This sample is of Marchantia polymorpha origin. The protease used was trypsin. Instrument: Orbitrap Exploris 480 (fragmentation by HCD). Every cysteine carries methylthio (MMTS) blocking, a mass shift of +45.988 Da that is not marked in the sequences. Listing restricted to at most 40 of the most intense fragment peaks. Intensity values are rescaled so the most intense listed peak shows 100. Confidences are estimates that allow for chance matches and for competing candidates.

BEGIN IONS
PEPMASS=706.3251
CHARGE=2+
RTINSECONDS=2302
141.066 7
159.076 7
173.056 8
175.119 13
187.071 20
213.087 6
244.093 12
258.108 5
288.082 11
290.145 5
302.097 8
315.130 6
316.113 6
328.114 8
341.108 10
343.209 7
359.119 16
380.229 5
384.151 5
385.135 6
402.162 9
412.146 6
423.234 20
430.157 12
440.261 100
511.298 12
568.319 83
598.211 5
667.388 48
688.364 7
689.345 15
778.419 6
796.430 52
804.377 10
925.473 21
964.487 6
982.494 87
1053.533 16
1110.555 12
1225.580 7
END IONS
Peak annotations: 175.12 is y1, 343.21 is y3, 440.26 is y4, 511.30 is y5, 568.32 is y6, 667.39 is y7, 796.43 is y8, 925.47 is y9, 982.49 is y10, 1053.53 is y11, 1110.56 is y12, 1225.58 is y13, 187.07 is b2, 302.10 is b3, 359.12 is b4, 430.16 is b5, 423.23 is y4-17, 778.42 is y8-18, 964.49 is y10-18, 341.11 is b4-18, 412.15 is b5-18, 598.21 is b7-18, 159.08 is a2, 402.16 is a5, 173.06 is int(DG), 244.09 is int(DGA), 258.11 is int(AGE), 288.08 is int(DDG), 315.13 is int(GAGE), 316.11 is int(GEE)
Sequence: ADDGAGEEVGAPPAR, 99%
Modified residues: none
Calculated mass: 1410.6375 Da
Share of listed intensity explained: 89%
Measured neutral mass: 1410.636 Da
Stretches of unproven order: A1-D2, P13-A14